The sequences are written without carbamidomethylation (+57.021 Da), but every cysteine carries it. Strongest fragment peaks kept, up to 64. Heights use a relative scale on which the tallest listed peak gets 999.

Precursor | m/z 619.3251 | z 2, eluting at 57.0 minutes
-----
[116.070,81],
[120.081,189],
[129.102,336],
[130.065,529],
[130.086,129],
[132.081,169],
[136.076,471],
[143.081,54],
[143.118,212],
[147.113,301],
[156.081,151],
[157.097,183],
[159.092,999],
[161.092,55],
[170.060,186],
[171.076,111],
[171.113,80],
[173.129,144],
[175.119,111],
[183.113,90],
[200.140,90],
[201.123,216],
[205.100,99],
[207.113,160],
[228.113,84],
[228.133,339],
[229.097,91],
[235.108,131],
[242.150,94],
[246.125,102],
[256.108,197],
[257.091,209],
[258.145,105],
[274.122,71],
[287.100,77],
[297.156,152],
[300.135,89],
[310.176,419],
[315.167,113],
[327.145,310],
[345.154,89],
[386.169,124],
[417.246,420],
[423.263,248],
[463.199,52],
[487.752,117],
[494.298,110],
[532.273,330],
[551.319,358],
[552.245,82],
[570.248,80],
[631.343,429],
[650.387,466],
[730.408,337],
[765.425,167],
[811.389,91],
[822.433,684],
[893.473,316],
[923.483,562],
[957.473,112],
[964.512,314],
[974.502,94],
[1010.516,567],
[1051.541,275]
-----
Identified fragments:
129.102 → y1-H2O
130.086 → y1-NH3
136.076 → imm(Y)
147.113 → y1
200.140 → a3
228.133 → b3
242.150 → int(GAL)
258.145 → int(GLS)
297.156 → b4-H2O
310.176 → y2
315.167 → b4
423.263 → y3
494.298 → y4
551.319 → y5
570.248 → b7-H2O
650.387 → y6
822.433 → y8
923.483 → y9
1010.516 → y10
Interpretation: GGLSTGDVGALYK [99%]
Calculated mass: 1236.6350 Da
Matched intensity: 40%
Protein match: Uncharacterized protein (A0A3Q7FJ73)
Position in protein: 82-94
Species: Solanum lycopersicum
Residues whose order the peaks leave open: G1-L3, G6-D7
Probably mixed in: WSAYVVDGNVK (2+), giving b3 345.154, y4 417.246, y5 532.273, y6 631.343, y7 730.408, y8 893.473, y9 964.512, y10 1051.541

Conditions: The sample comes from Solanum lycopersicum. Conditions of this sample: strain: Micro-Tom; material: stamens from 10 mm floral buds. Protease used: trypsin. Instrument: Q Exactive.